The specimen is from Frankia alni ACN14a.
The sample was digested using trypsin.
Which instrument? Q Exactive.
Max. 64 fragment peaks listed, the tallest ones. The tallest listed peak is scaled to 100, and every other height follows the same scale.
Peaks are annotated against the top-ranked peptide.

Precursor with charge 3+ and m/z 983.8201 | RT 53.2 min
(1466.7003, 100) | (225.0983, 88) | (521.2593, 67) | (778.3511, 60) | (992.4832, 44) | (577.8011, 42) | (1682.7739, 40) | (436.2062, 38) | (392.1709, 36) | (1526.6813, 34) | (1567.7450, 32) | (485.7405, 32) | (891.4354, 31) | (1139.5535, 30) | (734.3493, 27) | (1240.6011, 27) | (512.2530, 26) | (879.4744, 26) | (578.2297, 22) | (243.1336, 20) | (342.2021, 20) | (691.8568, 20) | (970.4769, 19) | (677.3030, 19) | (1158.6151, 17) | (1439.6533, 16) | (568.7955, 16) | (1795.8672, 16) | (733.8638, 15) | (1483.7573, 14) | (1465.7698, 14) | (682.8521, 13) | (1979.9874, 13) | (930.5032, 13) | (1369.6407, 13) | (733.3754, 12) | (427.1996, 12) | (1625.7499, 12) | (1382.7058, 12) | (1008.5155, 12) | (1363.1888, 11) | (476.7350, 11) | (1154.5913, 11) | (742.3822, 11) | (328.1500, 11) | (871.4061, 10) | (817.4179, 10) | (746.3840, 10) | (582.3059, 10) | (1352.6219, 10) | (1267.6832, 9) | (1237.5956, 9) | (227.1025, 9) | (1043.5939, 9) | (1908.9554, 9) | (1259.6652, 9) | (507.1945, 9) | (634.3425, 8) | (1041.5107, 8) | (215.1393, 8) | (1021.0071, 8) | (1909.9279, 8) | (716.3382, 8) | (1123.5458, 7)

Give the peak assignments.
y3 (392.17) | y4 (507.19) | y5 (578.23) | y6 (677.30) | y7 (778.35) | y8 (891.44) | y9 (992.48) | y10 (1139.55) | y11 (1240.60) | y12 (1369.64) | y13 (1466.70) | y14 (1567.75) | y15 (1682.77) | y16 (1795.87) | y17 (1908.96) | y18 (1979.99) | y25++ (1363.19) | b2 (225.10) | b7 (734.35) | b8 (871.41) | b8++ (436.21) | b9 (970.48) | b9++ (485.74) | b10 (1041.51) | b10++ (521.26) | b11 (1154.59) | b11++ (577.80) | b12 (1267.68) | b12++ (634.34) | b13 (1382.71) | b13++ (691.86) | b14 (1483.76) | b14++ (742.38) | y12-NH3 (1352.62) | b7-H2O (716.34) | b8-H2O++ (427.20) | b9-H2O++ (476.74) | b10-H2O++ (512.25) | b11-H2O++ (568.80) | b13-H2O++ (682.85) | b14-H2O++ (733.38) | b19-H2O++ (1021.01) | TI internal (215.14) | PE internal (227.10) | TPE internal (328.15)

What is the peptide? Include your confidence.
HSPESPVHVALIDTPETFTITVADC(cam)GR 99%
Another precursor seems to contribute: ELVVSSDNDEPTVMYLR, 2+, precursor 983.98. Ions: b2 (243.13) | b3 (342.20) | y4 (582.31) | y7 (879.47) | y8 (1008.52) | y9 (1123.55) | y10 (1237.60) | y12 (1439.65) | y13 (1526.68) | y14 (1625.75)